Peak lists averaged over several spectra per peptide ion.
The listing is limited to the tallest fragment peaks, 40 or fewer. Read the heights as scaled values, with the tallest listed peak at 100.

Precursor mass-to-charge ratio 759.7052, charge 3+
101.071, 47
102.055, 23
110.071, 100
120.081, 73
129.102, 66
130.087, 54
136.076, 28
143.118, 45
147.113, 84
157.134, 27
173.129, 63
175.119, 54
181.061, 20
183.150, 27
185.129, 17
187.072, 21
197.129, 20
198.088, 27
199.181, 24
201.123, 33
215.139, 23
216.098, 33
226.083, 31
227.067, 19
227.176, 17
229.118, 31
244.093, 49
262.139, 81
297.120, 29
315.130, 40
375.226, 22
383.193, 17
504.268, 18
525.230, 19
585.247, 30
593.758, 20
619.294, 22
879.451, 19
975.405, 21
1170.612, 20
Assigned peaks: {"y1": 147.11, "y2": 262.14, "y3": 375.23, "y4": 504.27, "y5": 619.29, "y7": 879.45, "b2": 244.09, "b3": 315.13, "b11++": 593.76, "y1-H2O": 129.10, "y1-NH3": 130.09, "b2-H2O": 226.08, "b2-NH3": 227.07, "b3-H2O": 297.12, "b5-H2O": 525.23, "b9-NH3": 975.41, "b11-NH3++": 585.25, "a1": 101.07, "a2": 216.10, "int AI-CO": 157.13, "int AI": 185.13, "int DA": 187.07, "int ID-CO": 201.12, "int ID": 229.12, "immonium E": 102.06, "immonium H": 110.07, "immonium F": 120.08}
ID: QDAIDAVEQHGIVFIDEIDK with a sodium ion in place of a proton (+21.982 Da); the site is not settled - fairly confident
Species: Escherichia coli

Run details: The sample was sourced from Escherichia coli. Peptide fragmentation: HCD.